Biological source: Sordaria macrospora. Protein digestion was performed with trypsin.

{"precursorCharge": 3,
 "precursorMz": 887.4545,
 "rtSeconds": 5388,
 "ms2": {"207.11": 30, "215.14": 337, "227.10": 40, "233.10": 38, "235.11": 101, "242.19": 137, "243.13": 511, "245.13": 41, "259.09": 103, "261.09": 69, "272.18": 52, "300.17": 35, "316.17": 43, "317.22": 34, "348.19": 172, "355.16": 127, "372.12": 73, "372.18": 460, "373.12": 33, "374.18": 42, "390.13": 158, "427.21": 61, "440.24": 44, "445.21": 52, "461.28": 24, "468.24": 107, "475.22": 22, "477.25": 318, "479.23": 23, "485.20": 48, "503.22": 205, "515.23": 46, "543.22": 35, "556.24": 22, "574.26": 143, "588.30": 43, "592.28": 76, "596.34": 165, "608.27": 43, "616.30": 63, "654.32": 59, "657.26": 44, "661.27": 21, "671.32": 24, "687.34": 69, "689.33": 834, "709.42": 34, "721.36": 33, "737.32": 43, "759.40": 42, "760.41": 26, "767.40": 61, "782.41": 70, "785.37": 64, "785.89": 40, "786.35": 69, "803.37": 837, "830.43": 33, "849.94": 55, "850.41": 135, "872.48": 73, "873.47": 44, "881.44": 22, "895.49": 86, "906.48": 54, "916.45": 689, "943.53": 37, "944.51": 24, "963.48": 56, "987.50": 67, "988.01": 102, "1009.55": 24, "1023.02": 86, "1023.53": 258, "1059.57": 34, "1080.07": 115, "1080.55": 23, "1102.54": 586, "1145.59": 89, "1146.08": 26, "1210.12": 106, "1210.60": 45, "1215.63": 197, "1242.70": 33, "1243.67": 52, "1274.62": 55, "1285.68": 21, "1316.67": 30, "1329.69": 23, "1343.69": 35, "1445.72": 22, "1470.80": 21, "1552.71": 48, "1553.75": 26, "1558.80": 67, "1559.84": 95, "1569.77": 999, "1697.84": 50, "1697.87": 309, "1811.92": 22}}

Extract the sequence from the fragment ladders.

The precursor appears at m/z 887.4545 with charge 3+; its neutral mass is 2659.342 Da.

y series (read from the C-terminus; start 19.018, water plus a proton):
y ion 317.22: +298.20 = a gap of unknown composition
y ion 477.25: +160.03 = C(+57.02)
y ion 592.28: +115.03 = D
y ion 689.33: +97.05 = P
y ion 803.37: +114.04 = N
y ion 916.45: +113.08 = L/I
y ion 1102.54: +186.09 = W
y ion 1215.63: +113.09 = L/I
y ion 1343.69: +128.06 = Q
y ion 1569.77: +226.08 = perhaps E + P (order unknown)
y ion 1697.87: +128.10 = K
Between the last y ion and the whole peptide (MH+): 962.48 = a gap of unknown composition

The b-ion series, read from the N-terminus, with a start of 1.007 (one proton):
b2 243.13: +242.12 = perhaps E + L/I, or K + N (order unknown)
b3 372.18: +129.05 = E
b4 503.22: +131.04 = M
b5 616.30: +113.08 = L/I
b6 687.34: +71.04 = A
b7 850.41: +163.07 = Y
b8 963.48: +113.07 = L/I
b ion 1445.72: +482.24 = a gap of unknown composition
b ion 1558.80: +113.08 = L/I

The steps fix {242.12}EMLAYLK{226.08}QLWLNPDC[Carbamidomethyl]{298.20}, where a mass stands for residues that they leave open. Each L may be isoleucine.

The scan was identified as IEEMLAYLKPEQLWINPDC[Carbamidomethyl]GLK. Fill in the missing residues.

242.12 Da is IE, whose residues add up to 242.127.
226.08 Da is PE, whose residues add up to 226.095.
298.20 Da is GLK, whose residues add up to 298.200.
Whole peptide: calculated 2659.339 Da, measured 2659.342.

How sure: 99%
Peak labels: 1569.77 [y13]; 803.37 [y7]; 689.33 [y6]; 916.45 [y8]; 1102.54 [y9]; 243.13 [b2]; 372.18 [b3]; 215.14 [a2]; 477.25 [y4]; 1697.87 [y14]; 503.22 [b4]; 1215.63 [y10]; 348.19 [internal-LAY]; 390.13 [internal-EEM]; 574.26 [y5-H2O]; 242.19 [y2-H2O]; 850.41 [b7]; 355.16 [internal-PEQ]; 468.24 [internal-PEQL]; 259.09 [internal-EE]; 235.11 [internal-AY]; 1023.02 [y17^2]; 592.28 [y5]; 372.12 [internal-EEM-H2O]; 786.35 [y7-NH3]; 687.34 [b6]; 261.09 [internal-EM]; 1558.80 [b13]; 987.50 [y16^2]; 785.37 [y7-H2O]; 616.30 [b5]; 767.40 [internal-PEQLWI]; 654.32 [internal-PEQLW]; 963.48 [b8]; 445.21 [internal-EMLA]; 272.18 [internal-LW-CO]; 485.20 [b4-H2O]; 588.30 [a5]; 316.17 [internal-MLA]; 374.18 [internal-EML]; 245.13 [internal-ML]; 227.10 [internal-PE]; 233.10 [internal-EM-CO]; 543.22 [internal-PDC[Carbamidomethyl]GL]; 1343.69 [y11]; 300.17 [internal-LW]; 317.22 [y3]; 373.12 [internal-PDC[Carbamidomethyl]]; 207.11 [internal-AY-CO]; 461.28 [internal-LAYL]; 671.32 [y6-H2O]; 479.23 [internal-MLAY]; 475.22 [a4]; 1445.72 [b12]; 881.44 [prec-H2O^3]